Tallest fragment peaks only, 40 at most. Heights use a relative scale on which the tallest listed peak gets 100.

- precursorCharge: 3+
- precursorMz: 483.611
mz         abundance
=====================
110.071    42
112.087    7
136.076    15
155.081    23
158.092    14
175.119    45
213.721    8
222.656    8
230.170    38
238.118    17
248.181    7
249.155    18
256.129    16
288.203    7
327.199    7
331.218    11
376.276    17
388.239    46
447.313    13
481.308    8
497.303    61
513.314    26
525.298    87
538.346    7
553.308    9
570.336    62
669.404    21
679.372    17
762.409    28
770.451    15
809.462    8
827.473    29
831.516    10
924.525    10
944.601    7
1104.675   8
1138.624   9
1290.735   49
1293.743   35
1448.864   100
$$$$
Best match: (tmt)-TGHPGTVGPAGIR
Confidence: almost certain, 99%
Alternatives: none
Modifications: a TMT 6/10/11-plex tag on the N-terminus | Formula: C60[13C]4H106N19[15N]O18 | Calculated mass: 1447.8099 Da | Share of listed intensity explained: 66% | Bond coverage: 10 of 12 | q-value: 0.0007 | Source protein: Collagen alpha-2(I) chain (COL1A2, P08123) | Protein positions: 1068-1080 | Neutral mass: 1447.811 Da
Labelled peaks: Imm-H (110.071), Imm-R-NH3 (112.087), internal PG (155.081), y(1)-NH3 (158.092), y(1) (175.119), intact tag (230.170), internal PGT-H2O (238.118), internal PGT (256.129), y(2) (288.203), b(1) (331.218), b(2) (388.239), a(3) (497.303), y(5) (513.314), b(3) (525.298), y(6)-NH3 (553.308), y(6) (570.336), y(7) (669.404), b(5) (679.372), b(6)-H2O (762.409), y(8) (770.451), y(9)-H2O (809.462), y(9) (827.473), y(10) (924.525)

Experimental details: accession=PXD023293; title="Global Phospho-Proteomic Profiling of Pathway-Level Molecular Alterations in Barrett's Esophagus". The sample comes from Homo sapiens. Pilot study mapping proteome and phosphoproteome changes in Barrett's esophagus lesions versus paired adjacent normal squamous tissue and biopsies from non-Barrett's patients. Two cohorts of ten biopsies each (discovery, deeply fractionated; validation, shallow) were TMT-multiplexed, with phosphopeptide enrichment. The sample: material: esophageal biopsy; multiplexed: Barrett's esophagus, paired adjacent normal and non-Barrett's control biopsies. Digested with trypsin. Instrument of acquisition: Q Exactive HF-X. Note that fragments of known charge are reported as if singly charged.